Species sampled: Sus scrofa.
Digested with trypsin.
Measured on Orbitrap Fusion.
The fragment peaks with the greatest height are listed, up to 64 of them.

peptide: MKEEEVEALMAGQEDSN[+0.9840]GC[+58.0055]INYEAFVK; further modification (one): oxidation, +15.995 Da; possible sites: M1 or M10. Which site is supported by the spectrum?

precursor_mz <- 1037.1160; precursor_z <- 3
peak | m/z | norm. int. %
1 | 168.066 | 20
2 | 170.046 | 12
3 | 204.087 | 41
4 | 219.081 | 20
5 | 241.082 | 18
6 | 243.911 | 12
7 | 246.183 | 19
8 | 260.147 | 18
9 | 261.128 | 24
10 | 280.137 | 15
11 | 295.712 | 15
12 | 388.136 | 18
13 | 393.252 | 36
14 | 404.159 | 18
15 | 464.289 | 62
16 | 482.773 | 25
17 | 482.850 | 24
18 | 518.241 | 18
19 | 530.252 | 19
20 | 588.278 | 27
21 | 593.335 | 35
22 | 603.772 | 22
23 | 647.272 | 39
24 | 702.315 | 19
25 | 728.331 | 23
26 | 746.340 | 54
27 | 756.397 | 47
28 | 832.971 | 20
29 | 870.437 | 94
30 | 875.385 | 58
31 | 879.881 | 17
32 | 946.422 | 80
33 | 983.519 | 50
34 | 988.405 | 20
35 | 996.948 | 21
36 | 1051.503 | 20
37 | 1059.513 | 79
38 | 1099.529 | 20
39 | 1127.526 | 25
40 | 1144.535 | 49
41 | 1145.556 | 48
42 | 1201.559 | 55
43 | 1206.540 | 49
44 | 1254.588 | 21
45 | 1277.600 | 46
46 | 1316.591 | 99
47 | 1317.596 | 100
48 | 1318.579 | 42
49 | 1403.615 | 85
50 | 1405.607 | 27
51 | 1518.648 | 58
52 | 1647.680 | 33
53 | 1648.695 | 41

The site is M10, that is, MKEEEVEALM[+15.9949]AGQEDSN[+0.9840]GC[+58.0055]INYEAFVK. Judged by b7 at 875.385, b8 at 946.422 and b9 at 1059.513, the fit is to M10 and not to M1.

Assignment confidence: 99%
Explained peaks:
m/z 1317.596: b12-NH3
m/z 1316.591: y11
m/z 870.437: y7
m/z 1403.615: y12
m/z 946.422: b8
m/z 1059.513: b9
m/z 464.289: y4
m/z 875.385: b7
m/z 1518.648: y13
m/z 1201.559: y10
m/z 746.340: b6
m/z 983.519: y8
m/z 1206.540: b10
m/z 1144.535: y9
m/z 756.397: y6
m/z 1277.600: b11
m/z 1648.695: y14 isotope
m/z 647.272: b5
m/z 393.252: y3
m/z 593.335: y5
m/z 1647.680: y14
m/z 1127.526: y9-NH3
m/z 261.128: LM[+15.9949] internal
m/z 728.331: b6-H2O
m/z 603.772: b10 2+
m/z 219.081: M[+15.9949]A internal
m/z 246.183: y2
m/z 530.252: b9 2+
m/z 702.315: y12 2+
m/z 388.136: EEE internal
m/z 260.147: b2
m/z 404.159: M[+15.9949]AGQ internal